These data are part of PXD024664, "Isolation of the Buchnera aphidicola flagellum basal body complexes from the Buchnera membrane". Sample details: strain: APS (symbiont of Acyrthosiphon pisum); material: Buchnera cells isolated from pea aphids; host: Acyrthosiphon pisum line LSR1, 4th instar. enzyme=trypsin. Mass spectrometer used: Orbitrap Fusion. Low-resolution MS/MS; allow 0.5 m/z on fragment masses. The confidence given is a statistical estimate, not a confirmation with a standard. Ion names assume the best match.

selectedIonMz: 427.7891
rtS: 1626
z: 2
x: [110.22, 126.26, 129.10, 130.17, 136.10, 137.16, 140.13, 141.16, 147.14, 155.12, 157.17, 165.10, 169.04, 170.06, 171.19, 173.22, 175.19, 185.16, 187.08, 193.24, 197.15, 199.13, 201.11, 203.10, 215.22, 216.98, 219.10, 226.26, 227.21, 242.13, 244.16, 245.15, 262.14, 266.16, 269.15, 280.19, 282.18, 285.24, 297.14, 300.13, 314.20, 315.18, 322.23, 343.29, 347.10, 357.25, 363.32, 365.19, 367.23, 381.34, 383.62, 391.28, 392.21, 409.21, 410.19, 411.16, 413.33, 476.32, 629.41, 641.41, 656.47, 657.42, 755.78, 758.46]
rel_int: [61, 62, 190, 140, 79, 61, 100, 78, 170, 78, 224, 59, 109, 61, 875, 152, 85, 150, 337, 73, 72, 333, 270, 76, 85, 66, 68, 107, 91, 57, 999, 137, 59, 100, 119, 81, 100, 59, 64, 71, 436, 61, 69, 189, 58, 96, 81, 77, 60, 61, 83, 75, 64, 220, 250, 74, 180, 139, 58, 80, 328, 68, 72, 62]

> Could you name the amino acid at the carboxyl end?
That is lysine (K).

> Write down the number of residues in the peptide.
Its length is 8 residues.

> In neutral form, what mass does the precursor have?
Neutral mass: 853.564 Da; formula: (m/z − 1.00728) × 2.

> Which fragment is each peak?
y1 +K (147.14), y2 +P (244.16), y3 +V (343.29), y5++ +LI (285.24), y6 +S (656.47), b2 +VV (199.13), y1-H2O (129.10), y2-H2O (226.26), b4-H2O (381.34), a2 (171.19), y6 iso1 (657.42)

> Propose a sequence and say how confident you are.
VVSLIVPK
How sure: firm, 99%
Competing matches: none found